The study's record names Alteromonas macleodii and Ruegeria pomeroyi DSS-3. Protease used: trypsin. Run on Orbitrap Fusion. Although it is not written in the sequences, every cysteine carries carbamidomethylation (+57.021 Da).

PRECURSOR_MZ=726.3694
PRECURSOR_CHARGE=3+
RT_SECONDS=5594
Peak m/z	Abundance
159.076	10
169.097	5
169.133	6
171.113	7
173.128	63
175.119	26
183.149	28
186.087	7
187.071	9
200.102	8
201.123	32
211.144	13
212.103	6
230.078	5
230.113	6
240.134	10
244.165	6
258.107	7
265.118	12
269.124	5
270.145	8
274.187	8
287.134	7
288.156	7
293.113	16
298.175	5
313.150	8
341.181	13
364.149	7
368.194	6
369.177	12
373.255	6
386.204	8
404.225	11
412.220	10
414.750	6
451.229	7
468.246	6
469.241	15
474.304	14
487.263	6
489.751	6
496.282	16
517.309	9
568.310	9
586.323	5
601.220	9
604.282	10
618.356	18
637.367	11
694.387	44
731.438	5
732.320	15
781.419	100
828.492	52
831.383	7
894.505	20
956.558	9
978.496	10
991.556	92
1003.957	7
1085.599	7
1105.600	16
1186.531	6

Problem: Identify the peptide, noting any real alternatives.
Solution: TVSAAGVADDGGANPLSGYTVVR (confidence 0.90)

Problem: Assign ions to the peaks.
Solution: 175.119: y1, 274.187: y2, 373.255: y3, 474.304: y4, 637.367: y5, 694.387: y6, 781.419: y7, 894.505: y8, 991.556: y9, 496.282: y9++, 1105.600: y10, 201.123: b2, 288.156: b3, 586.323: b7, 1186.531: b14, 270.145: b3-H2O, 341.181: b4-H2O, 412.220: b5-H2O, 469.241: b6-H2O, 568.310: b7-H2O, 173.128: a2, 159.076: internal-SA, 171.113: internal-VA, 183.149: internal-PL-CO, 186.087: internal-AN, 187.071: internal-AD, 200.102: internal-AAG, 211.144: internal-PL, 212.103: internal-NP, 230.078: internal-DGG, 230.113: internal-SAA, 265.118: internal-YT, 287.134: internal-SAAG, 298.175: internal-PLS

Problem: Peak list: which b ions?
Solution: b2, b3, b7 and b14.

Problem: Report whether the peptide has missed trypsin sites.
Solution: None.

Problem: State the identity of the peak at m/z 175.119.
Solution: mz=175.119; ion=y1; description=the last residue (R), charge 1+